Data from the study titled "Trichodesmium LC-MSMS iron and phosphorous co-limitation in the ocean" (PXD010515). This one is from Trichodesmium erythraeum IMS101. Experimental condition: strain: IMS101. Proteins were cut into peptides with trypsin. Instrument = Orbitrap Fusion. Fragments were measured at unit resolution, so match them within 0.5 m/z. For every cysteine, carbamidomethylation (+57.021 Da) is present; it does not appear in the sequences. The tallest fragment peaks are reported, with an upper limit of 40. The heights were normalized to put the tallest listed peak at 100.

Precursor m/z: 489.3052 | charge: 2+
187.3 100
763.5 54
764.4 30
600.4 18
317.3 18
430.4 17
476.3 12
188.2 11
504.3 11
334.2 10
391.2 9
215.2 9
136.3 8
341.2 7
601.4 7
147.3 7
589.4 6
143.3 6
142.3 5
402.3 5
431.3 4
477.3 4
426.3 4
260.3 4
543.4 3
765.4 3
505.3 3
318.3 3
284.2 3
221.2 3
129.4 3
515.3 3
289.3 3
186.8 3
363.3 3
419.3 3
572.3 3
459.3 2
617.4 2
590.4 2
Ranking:
1) TIYGILGIK (99%)
Precursor mass error: +0.1 ppm; Backbone bonds with an ion: 7 of 8; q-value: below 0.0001; Taxon: Trichodesmium erythraeum; Observed mass: 976.596 Da
Annotated peaks:
  136.3 imm. Y
  147.3 y1
  187.3 a2
  215.2 b2
  260.3 y2
  317.3 y3
  430.4 y4
  431.3 y4 M+1
  543.4 y5
  600.4 y6
  601.4 y6 M+1
  763.5 y7
  764.4 y7 M+1